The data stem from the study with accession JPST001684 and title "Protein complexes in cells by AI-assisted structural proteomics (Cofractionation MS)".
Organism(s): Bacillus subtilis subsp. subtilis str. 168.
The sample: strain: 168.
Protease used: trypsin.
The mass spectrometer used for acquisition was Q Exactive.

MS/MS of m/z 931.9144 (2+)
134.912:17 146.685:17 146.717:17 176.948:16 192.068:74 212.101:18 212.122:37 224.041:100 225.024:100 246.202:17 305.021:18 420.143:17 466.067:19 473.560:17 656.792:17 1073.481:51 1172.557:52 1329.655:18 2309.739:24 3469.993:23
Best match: NNEM(ox)SVVYYGDGETIR (0.60)
Observed mass: 1861.814 Da
Ion assignments:
y10	1172.557
y9	1073.481